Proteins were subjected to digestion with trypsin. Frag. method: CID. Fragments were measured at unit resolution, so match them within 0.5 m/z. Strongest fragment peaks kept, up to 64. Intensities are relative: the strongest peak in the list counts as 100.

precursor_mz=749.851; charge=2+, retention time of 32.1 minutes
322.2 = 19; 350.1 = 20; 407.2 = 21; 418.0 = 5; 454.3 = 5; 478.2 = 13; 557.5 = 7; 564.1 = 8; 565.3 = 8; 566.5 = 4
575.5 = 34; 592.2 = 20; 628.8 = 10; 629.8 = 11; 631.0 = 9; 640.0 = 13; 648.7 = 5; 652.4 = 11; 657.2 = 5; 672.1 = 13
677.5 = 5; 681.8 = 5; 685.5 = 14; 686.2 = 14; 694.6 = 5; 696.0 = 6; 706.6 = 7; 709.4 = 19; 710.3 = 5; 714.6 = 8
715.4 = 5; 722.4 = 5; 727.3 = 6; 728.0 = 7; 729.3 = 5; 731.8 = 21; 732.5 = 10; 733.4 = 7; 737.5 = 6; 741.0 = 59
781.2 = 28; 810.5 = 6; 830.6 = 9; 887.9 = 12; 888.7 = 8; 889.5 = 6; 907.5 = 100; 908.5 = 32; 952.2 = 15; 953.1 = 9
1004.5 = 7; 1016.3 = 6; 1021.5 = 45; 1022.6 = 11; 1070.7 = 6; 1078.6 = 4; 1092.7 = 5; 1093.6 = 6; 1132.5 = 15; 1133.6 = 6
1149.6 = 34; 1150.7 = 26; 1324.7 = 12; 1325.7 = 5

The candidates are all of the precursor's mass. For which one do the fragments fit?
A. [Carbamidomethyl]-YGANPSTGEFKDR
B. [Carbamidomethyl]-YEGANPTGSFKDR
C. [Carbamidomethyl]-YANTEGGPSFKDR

Option B: [Carbamidomethyl]-YEGANPTGSFKDR.

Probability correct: 0.90
Peak identities:
- y8, 907.5
- parent-H2O++, 741.0
- y9, 1021.5
- y11, 1149.6
- y11++, 575.5
- y8 iso1, 908.5
- y11 iso1, 1150.7
- b3, 407.2
- b2, 350.1
- b5, 592.2
- a2, 322.2
- y6, 709.4
- y11-NH3, 1132.5
- y12++, 640.0
- b4, 478.2
- b12, 1324.7
- y5, 652.4
- y9 iso1, 1022.6
- y4, 565.3
- y9-NH3, 1004.5
- y7, 810.5
- y11-NH3 iso1, 1133.6
- y10, 1092.7
- b12 iso1, 1325.7
- y8++, 454.3
- y6 iso1, 710.3